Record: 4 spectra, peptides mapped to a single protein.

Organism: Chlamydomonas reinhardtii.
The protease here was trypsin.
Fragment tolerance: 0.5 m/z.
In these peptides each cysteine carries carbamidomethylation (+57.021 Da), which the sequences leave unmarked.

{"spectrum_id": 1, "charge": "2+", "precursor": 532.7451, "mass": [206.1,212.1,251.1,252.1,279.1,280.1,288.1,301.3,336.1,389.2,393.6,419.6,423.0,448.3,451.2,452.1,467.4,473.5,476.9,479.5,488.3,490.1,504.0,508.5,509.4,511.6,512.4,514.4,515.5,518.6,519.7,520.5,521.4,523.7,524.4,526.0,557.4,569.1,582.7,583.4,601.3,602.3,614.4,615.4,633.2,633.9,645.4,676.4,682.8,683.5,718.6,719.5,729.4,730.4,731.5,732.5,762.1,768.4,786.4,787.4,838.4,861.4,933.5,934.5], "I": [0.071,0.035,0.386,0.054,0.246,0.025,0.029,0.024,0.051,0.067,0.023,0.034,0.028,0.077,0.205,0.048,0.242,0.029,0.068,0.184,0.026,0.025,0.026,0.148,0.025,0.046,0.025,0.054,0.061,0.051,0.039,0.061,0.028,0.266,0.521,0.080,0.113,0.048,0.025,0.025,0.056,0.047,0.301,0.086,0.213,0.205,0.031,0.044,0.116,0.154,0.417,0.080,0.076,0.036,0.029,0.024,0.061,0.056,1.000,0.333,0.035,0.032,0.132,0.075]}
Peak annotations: [(389.2, "y5"), (557.4, "y7"), (614.4, "y8"), (729.4, "y9"), (786.4, "y10"), (933.5, "y11"), (467.4, "y11^2"), (279.1, "b2"), (336.1, "b3"), (451.2, "b4"), (676.4, "b7"), (861.4, "b10"), (768.4, "y10-18"), (251.1, "a2"), (523.7, "precursor-18^2"), (452.1, "b4 M+1"), (615.4, "y8 M+1"), (730.4, "y9 M+1"), (787.4, "y10 M+1"), (934.5, "y11 M+1")]
Likeliest peptide: MFGDGPAGGAGK
Estimated confidence: 0.99

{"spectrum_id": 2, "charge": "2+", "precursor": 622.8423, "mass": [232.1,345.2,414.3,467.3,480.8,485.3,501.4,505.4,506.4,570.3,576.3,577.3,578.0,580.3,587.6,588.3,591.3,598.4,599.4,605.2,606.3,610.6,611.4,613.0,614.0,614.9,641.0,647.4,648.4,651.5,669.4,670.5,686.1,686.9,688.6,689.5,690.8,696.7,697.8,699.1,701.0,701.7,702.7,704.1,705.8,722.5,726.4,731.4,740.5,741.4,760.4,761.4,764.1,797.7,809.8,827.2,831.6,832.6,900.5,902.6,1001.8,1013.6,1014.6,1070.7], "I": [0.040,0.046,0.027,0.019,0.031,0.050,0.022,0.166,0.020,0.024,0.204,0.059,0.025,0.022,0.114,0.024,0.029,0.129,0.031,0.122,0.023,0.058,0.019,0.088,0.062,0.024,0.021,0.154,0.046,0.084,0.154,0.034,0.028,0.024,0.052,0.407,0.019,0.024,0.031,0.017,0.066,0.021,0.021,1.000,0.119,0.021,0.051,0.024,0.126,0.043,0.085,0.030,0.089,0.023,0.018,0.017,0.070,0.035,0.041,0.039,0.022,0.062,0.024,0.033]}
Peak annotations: [(232.1, "y2"), (345.2, "y3"), (505.4, "y4"), (576.3, "y5"), (647.4, "y6"), (760.4, "y7"), (831.6, "y8"), (902.6, "y9"), (501.4, "y10^2"), (414.3, "b5"), (485.3, "b6"), (598.4, "b7"), (669.4, "b8"), (740.5, "b9"), (900.5, "b10"), (1013.6, "b11"), (1070.7, "b12"), (467.3, "b6-18"), (580.3, "b7-18"), (651.5, "b8-18"), (722.5, "b9-18"), (506.4, "y4 M+1"), (577.3, "y5 M+1"), (599.4, "b7 M+1"), (648.4, "y6 M+1"), (670.5, "b8 M+1"), (741.4, "b9 M+1"), (761.4, "y7 M+1"), (832.6, "y8 M+1"), (1014.6, "b11 M+1")]
Likeliest peptide: SGVVAALAACLGR
Estimated confidence: 0.99

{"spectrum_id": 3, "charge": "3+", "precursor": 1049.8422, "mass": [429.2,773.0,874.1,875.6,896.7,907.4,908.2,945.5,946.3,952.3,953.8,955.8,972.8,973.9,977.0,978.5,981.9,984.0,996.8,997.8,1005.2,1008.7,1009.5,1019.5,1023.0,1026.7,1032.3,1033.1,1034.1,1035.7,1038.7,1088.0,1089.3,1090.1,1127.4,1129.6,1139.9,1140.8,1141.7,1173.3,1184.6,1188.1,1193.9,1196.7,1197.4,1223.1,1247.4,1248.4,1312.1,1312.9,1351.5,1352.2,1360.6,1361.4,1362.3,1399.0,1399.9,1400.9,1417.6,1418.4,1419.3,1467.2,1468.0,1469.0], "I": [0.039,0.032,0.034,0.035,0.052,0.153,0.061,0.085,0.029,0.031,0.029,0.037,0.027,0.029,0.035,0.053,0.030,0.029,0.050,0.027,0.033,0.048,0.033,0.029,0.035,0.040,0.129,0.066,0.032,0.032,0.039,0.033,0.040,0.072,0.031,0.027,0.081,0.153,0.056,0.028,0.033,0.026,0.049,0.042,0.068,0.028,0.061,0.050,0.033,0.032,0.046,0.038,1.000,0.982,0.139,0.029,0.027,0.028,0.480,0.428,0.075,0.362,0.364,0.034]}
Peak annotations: [(875.6, "y7"), (773.0, "y13^2"), (1139.9, "y19^2"), (1196.7, "y20^2"), (1360.6, "y23^2"), (907.4, "y23^3"), (1417.6, "y24^2"), (945.5, "y24^3"), (1467.2, "y25^2"), (429.2, "b4")]
Likeliest peptide: SQVNPETLTYLEEVVGHFQTLVDDEER
Estimated confidence: 0.99

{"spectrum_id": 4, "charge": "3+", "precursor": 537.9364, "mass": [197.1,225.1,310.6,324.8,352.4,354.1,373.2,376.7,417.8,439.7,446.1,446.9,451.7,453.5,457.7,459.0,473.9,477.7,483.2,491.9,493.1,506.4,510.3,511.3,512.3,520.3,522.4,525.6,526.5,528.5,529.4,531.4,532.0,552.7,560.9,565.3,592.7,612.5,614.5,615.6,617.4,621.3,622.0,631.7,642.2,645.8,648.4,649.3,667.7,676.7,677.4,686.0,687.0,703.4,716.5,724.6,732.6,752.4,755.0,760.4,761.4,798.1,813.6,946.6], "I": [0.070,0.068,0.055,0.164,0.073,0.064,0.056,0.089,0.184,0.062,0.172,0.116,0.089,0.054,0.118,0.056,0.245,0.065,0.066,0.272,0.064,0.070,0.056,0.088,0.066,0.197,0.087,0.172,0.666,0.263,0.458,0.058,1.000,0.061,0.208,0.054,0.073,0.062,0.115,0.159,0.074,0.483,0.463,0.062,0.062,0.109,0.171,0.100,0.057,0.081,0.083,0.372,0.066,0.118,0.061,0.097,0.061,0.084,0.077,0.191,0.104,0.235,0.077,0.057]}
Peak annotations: [(703.4, "y6"), (352.4, "y6^2"), (760.4, "y7"), (946.6, "y8"), (473.9, "y8^2"), (621.3, "y11^2"), (686.0, "y12^2"), (457.7, "y12^3"), (529.4, "b5"), (225.1, "b2-17"), (354.1, "b3-17"), (511.3, "b5-18"), (648.4, "b6-18"), (417.8, "b7-18^2"), (615.6, "b11-18^2"), (532.0, "precursor-18^3"), (761.4, "y7 M+1")]
Likeliest peptide: QLEGTHWGPQLMSK
Estimated confidence: 0.99

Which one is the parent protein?
Uncharacterized protein (CHLRE_16g649600v5, A8J9J7).

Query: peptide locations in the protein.
SQVNPETLTYLEEVVGHFQTLVDDEER (57-83), SGVVAALAACLGR (452-464), QLEGTHWGPQLMSK (640-653), MFGDGPAGGAGK (683-694).

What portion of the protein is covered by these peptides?
66 of 830 amino acid residues (8%).